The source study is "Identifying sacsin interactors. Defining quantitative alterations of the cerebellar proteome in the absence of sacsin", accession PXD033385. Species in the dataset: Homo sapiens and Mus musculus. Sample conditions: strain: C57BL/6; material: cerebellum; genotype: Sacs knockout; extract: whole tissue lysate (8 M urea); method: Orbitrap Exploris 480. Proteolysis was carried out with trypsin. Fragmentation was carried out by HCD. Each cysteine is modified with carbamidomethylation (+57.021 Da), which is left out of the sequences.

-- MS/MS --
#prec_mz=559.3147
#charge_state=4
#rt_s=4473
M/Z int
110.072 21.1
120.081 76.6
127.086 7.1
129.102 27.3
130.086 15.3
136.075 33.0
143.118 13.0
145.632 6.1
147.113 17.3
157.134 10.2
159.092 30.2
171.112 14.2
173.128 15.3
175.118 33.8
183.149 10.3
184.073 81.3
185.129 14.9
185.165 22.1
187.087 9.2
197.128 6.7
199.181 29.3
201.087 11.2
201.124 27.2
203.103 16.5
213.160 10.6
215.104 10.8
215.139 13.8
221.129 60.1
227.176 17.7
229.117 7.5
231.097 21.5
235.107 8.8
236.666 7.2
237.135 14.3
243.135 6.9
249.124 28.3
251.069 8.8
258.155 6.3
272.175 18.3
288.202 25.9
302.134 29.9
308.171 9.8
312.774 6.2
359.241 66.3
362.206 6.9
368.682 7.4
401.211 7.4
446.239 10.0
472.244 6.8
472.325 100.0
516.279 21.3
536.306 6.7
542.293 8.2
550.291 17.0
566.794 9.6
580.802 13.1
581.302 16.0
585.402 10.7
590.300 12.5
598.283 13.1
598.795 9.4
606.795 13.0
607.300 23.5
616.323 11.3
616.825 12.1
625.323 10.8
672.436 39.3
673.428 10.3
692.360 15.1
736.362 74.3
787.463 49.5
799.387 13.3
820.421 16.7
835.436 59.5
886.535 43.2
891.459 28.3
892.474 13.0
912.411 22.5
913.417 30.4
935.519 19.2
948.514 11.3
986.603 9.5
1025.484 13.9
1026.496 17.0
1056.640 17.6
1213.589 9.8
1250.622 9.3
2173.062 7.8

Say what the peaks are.
175.118: y1, 288.202: y2, 359.241: y3, 472.325: y4, 236.666: y4^2, 585.402: y5, 672.436: y6, 787.463: y7, 886.535: y8, 1056.640: y10, 237.135: b2, 308.171: b3, 550.291: b5, 736.362: b7, 368.682: b7^2, 835.436: b8, 948.514: b9, 625.323: b12^2, 516.279: b10-H2O^2, 580.802: b11-H2O^2, 616.323: b12-H2O^2, 302.134: internal TEA, 110.072: Imm-H, 581.302: b11-H2O^2 M+1, 616.825: b12-H2O^2 M+1

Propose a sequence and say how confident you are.
VHAELADVLTEAVVDSILAIR
Estimated probability: 99%

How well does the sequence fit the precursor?
-0.9 ppm, based on a calculated m/z of 559.3152.

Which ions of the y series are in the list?
y1, y2, y3, y4, y5, y6, y7, y8 and y10.

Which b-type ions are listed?
b2, b3, b5, b7, b8, b9 and b12.

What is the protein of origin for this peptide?
T-complex protein 1 subunit zeta (Cct6a, P80317, Mus musculus), residues 160 to 180.